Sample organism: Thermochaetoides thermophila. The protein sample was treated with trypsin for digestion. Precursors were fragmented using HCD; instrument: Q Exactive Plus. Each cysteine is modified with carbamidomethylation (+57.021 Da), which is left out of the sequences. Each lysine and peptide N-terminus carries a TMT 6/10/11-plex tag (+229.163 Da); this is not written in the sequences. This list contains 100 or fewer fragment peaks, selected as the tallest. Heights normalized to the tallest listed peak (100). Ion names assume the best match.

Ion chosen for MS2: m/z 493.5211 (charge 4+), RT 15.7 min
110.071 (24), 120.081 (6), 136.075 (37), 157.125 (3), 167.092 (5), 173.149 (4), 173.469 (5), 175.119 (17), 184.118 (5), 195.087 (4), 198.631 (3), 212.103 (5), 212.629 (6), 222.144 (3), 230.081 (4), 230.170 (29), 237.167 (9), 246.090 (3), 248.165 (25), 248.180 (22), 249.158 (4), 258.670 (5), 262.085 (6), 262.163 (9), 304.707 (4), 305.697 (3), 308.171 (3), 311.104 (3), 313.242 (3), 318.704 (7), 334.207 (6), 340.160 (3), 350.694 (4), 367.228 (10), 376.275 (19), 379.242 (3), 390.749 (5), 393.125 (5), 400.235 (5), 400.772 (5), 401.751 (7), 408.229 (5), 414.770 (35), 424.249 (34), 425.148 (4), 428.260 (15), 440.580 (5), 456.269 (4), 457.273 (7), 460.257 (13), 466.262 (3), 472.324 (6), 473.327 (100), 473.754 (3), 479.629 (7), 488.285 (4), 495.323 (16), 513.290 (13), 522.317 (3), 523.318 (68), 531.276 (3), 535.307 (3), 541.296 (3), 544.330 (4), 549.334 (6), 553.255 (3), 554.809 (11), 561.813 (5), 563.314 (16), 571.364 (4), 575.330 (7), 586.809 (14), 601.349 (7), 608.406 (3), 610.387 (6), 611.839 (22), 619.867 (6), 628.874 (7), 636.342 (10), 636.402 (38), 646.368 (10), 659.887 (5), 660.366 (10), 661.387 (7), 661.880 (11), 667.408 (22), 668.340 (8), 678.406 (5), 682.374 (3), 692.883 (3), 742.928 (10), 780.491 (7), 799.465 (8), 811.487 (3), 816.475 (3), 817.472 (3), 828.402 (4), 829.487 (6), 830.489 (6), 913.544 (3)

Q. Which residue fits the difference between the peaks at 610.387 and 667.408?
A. The interval measures 57.021 and matches glycine (G), residue mass 57.021.

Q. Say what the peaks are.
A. 376.275 (y1), 473.327 (y2), 237.167 (y2^2), 610.387 (y3), 305.697 (y3^2), 667.408 (y4), 334.207 (y4^2), 780.491 (y5), 390.749 (y5^2), 456.269 (y6^2), 513.290 (y7^2), 586.809 (y8^2), 668.340 (y9^2), 367.228 (b1), 184.118 (b1^2), 424.249 (b2), 212.629 (b2^2), 523.318 (b3), 262.163 (b3^2), 636.402 (b4), 318.704 (b4^2), 799.465 (b5), 400.235 (b5^2), 473.754 (b6^2), 554.809 (y8-CH4SO^2), 636.342 (y9-CH4SO^2), 495.323 (a3), 608.406 (a4), 167.092 (internal-GH-CO), 195.087 (internal-GH), 246.090 (internal-NM), 262.085 (internal-M(+15.99)N), 308.171 (internal-IGH), 311.104 (internal-YM(+15.99)), 393.125 (internal-M(+15.99)NM), 425.148 (internal-YM(+15.99)N), 110.071 (imm. H), 136.075 (imm. Y), 230.170 (intact tag)

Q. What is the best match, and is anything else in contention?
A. HGVLYM(+15.99)NMIGHPK (prob. 0.99)

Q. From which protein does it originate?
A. 2-nitropropane dioxygenase-like protein (CTHT_0038630, G0S8M6, Chaetomium thermophilum), residues 133 to 145.